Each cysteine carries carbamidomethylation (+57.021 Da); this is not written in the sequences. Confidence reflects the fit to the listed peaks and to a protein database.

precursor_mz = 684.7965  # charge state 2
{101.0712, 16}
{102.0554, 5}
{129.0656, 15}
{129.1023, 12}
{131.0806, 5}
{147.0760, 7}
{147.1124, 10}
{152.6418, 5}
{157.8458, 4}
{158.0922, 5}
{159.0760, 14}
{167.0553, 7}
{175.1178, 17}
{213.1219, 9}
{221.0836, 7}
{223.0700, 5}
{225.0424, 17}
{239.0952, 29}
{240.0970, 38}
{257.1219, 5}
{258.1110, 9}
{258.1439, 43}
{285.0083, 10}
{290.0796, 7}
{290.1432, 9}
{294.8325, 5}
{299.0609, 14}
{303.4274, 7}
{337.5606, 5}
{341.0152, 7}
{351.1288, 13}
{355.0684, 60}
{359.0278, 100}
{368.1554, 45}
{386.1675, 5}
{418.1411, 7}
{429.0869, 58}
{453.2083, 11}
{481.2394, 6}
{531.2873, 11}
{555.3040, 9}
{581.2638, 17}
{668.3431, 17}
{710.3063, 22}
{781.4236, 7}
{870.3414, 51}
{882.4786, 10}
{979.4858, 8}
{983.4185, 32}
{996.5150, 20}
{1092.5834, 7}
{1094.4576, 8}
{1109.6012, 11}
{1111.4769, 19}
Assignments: y1 +R at 175.12, y2 +D at 290.14, y3 +Y at 453.21, y4 +Q at 581.26, y5 +E at 710.31, y6 +C at 870.34, y7 +L at 983.42, y8 +Q at 1111.48, b2 +EQ at 258.11, b3 +Q at 386.17, y1-NH3 at 158.09, y8-NH3 at 1094.46, b2-H2O at 240.10, b3-H2O at 368.16, b4-H2O at 481.24, a1 at 102.06, Q immonium at 101.07
Candidate: EQQLCEQYDR
Estimated probability: 99%
Modifications: only the fixed ones
Chemical formula: C55H85N17O22S
Theoretical neutral mass: 1367.5776 Da
Precursor mass error: +0.6 ppm
Matched intensity: 35%
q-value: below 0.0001
From protein: Nitroreductase (BATR1942_15900, A0ABN3ZDM7)
Residues: 50-59
Protein's organism: Bacillus atrophaeus
Precursor neutral mass: 1367.578 Da
Likely co-fragmented peptide: SAVINTLHNAAQK, charge 2, m/z 683.88; its peaks: y1 at 147.11, b2 at 159.08, b3 at 258.14, y5 at 531.29, y6 at 668.34, y7 at 781.42, y8 at 882.48, y9 at 996.52, y10 at 1109.60

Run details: Organism: Bacillus atrophaeus ATCC 9372. enzyme=trypsin. Mass spectrometer: Q Exactive HF.